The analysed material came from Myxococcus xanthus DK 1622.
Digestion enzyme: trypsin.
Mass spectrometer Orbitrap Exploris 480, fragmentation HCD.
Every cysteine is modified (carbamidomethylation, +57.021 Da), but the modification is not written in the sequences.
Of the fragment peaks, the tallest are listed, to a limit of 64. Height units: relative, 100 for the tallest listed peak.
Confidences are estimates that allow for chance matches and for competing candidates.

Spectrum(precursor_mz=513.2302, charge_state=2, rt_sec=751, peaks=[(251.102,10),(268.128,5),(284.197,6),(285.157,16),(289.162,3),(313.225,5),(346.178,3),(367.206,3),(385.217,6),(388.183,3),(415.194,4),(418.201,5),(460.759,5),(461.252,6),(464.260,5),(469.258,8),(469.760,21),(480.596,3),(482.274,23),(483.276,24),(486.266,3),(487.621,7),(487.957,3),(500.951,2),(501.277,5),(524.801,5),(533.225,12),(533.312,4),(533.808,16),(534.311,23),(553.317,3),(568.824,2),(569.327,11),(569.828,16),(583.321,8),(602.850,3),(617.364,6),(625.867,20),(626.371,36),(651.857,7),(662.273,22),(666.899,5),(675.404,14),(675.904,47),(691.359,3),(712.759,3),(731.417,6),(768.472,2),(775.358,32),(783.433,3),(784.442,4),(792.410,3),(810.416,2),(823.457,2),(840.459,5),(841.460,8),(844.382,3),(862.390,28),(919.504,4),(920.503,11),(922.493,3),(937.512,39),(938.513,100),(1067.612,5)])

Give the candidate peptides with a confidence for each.
YSLEDENR
Chance of being right: 0.99

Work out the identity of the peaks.
251.102 -> b2 | 289.162 -> y2 | 346.178 -> b3-H2O | 388.183 -> y6 2+ | 418.201 -> y3 | 662.273 -> y5 | 775.358 -> y6 | 844.382 -> y7-H2O | 862.390 -> y7

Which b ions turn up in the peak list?
b2.

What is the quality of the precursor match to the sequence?
From the calculated m/z, 513.2304, an error of -0.3 ppm follows.

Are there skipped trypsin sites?
Zero.